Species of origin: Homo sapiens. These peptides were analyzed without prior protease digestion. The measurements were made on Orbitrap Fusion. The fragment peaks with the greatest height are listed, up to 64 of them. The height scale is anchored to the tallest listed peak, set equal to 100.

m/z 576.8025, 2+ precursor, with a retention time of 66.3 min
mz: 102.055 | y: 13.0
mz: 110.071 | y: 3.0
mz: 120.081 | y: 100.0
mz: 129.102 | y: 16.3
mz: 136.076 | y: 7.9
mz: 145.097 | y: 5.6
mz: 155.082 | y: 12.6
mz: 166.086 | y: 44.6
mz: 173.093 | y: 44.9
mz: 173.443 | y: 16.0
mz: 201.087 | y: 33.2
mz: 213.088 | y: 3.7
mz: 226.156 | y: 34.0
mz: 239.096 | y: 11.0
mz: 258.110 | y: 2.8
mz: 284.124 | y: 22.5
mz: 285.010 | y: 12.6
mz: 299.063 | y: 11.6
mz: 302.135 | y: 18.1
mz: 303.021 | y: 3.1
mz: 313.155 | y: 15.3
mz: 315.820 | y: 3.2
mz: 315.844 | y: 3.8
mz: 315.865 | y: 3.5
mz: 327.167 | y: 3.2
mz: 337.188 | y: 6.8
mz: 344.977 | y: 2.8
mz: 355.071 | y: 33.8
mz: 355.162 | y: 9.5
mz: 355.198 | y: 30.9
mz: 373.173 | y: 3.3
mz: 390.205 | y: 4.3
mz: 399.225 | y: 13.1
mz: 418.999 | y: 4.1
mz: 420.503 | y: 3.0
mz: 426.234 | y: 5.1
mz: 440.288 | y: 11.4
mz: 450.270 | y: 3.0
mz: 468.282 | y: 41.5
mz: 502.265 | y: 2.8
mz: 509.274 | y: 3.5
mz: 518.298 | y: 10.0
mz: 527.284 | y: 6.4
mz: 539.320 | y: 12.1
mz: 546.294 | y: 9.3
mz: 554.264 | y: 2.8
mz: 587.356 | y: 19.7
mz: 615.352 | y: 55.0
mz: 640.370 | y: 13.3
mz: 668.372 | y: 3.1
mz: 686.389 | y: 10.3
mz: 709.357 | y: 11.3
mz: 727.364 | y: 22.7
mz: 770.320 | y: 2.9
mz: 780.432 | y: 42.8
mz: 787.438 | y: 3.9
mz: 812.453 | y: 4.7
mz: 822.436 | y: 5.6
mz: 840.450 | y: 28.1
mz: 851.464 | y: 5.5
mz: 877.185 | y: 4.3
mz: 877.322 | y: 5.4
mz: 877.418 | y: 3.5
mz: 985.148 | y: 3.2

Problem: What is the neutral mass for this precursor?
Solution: 1151.590 Da, found by subtracting 1.00728 from the m/z and multiplying the difference by 2.

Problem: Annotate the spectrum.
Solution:
E immonium 102.055
F immonium 120.081
y1 166.086
a2 173.093
b2 201.087
internal PK 226.156
b3-H2O 284.124
b3 302.135
y2 313.155
internal PKE-H2O 337.188
b4-H2O 355.162
internal PKE 355.198
b4 373.173
internal ELF 390.205
internal APKE 426.234
internal PKEL 468.282
internal KELF 518.298
internal PKELF 615.352
b7-H2O 709.357
b7 727.364
y6 780.432
a8 812.453
b8-H2O 822.436
b8 840.450
y7 851.464

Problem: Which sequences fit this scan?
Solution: {"AETAPKELFF": 0.99}

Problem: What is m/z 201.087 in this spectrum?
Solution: The ion b2 accounts for m/z 201.087: the first 2 residues (AE), charge 1+.

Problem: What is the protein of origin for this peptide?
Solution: Extracellular matrix organizing protein FRAS1 (FRAS1, Q86XX4), residues 1623 to 1632.